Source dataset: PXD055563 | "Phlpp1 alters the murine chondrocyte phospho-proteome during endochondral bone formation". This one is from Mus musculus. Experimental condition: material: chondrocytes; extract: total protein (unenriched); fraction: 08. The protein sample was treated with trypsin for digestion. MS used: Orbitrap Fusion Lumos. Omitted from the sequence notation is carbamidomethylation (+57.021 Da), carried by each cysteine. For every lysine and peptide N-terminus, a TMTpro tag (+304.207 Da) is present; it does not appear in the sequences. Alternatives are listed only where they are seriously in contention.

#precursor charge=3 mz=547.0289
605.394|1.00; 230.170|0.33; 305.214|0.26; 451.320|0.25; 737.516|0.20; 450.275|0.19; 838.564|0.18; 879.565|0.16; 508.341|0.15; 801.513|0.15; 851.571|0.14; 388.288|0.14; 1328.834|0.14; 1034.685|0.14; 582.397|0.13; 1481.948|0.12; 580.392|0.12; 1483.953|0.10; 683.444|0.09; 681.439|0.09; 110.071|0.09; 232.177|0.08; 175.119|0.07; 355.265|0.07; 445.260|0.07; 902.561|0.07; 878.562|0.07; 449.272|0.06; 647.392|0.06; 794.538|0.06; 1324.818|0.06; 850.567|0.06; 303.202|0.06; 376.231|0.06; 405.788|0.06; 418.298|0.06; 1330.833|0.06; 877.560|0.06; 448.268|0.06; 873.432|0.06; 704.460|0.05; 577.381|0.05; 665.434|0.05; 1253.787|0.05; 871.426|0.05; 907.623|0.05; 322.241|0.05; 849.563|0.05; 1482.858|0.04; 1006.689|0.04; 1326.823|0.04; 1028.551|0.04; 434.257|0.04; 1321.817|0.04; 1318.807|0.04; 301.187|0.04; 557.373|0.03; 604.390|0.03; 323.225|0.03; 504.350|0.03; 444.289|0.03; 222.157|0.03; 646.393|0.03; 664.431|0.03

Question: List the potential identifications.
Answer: KTPVPGK - secure, 99%

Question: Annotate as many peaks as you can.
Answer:
mz,ion
451.320,y1
508.341,y2
605.394,y3
303.202,y3^2
704.460,y4
801.513,y5
902.561,y6
737.516,b1
838.564,b2
1034.685,b4
907.623,a3
1006.689,a4
305.214,tag ion

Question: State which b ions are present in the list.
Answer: b1, b2 and b4.